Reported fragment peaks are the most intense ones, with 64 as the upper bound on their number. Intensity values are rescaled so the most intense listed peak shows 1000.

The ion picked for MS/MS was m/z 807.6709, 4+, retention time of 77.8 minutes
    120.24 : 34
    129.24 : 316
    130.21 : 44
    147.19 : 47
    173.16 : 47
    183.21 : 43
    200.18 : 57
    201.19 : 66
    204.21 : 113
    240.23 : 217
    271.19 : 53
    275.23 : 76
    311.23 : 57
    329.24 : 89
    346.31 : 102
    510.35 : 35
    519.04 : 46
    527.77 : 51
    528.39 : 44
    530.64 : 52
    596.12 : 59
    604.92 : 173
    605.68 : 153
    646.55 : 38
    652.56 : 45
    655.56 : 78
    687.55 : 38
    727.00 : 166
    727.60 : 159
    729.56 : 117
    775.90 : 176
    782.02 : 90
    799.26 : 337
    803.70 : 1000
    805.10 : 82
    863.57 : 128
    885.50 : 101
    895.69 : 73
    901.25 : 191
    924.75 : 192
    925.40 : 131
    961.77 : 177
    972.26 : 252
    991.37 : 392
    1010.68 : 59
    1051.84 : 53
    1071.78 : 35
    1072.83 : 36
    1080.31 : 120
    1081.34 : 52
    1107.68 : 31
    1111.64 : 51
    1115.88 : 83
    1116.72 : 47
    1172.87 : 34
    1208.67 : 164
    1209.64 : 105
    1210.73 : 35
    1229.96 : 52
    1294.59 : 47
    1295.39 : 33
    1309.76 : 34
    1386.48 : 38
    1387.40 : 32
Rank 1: EKAQALEDLAGFKELFQTPGHTEELVAAGK [99%]
PTMs: none | Error: +1.1 ppm | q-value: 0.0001 | Source protein: Proliferation marker protein Ki-67 (MKI67, P46013) | Species: Homo sapiens | Stretches of unproven order: E1-A3, F12-Q17, H21-T22, E24-V26
Interpreted peaks:
120.24: F immonium
129.24: y1-H2O
147.19: y1
204.21: y2
240.23: b2-H2O
275.23: y3
311.23: b3-H2O
329.24: b3
346.31: y4
510.35: b5-H2O
527.77: y10++
528.39: b5
604.92: y12++
655.56: y13++
687.55: y7
782.02: y22+++
805.10: b22+++
863.57: y24+++
885.50: b8
901.25: y25+++
924.75: y26+++
1010.68: b18++
1051.84: y19++
1080.31: y20++
1111.64: y11
1115.88: y21++
1208.67: y12
1209.64: y12 13C
1229.96: y23++
1309.76: y13
1386.48: y26++

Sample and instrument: Sample species: Homo sapiens. Experimental condition: strain: HEK293T; material: cells; extract: GFP-Trap immunoprecipitate, on-bead tryptic digest. Protein cleavage by trypsin. Run on Orbitrap Fusion, fragmented with HCD. MS2 resolution: low (0.5 m/z tolerance).